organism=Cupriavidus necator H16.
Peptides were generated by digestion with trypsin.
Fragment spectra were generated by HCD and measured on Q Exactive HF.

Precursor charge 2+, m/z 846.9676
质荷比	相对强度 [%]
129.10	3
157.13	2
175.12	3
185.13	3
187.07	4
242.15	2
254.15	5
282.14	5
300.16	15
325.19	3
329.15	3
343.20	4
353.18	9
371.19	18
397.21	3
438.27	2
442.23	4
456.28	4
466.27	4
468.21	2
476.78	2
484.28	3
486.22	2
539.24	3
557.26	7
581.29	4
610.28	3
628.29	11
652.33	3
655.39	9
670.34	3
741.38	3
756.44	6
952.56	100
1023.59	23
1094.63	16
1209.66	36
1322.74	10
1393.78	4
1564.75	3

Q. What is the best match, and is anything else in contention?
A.
1) EGIAIDAAPVTPAQLAR [99%]

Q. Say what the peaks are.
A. {"175.12": "y1", "655.39": "y6", "756.44": "y7", "952.56": "y9", "476.78": "y9²⁺", "1023.59": "y10", "1094.63": "y11", "1209.66": "y12", "1322.74": "y13", "1393.78": "y14", "187.07": "b2", "300.16": "b3", "371.19": "b4", "484.28": "b5", "670.34": "b7", "741.38": "b8", "282.14": "b3-H2O", "353.18": "b4-H2O", "466.27": "b5-H2O", "581.29": "b6-H2O", "652.33": "b7-H2O", "343.20": "a4", "456.28": "a5", "157.13": "int(IA-CO)", "185.13": "int(IA)", "242.15": "int(QL)"}

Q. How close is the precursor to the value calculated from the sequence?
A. The calculated m/z is 846.9676, so the error is 0.0 ppm.

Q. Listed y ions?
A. y1, y6, y7, y9, y10, y11, y12, y13 and y14.

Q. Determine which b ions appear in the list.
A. b2, b3, b4, b5, b7 and b8.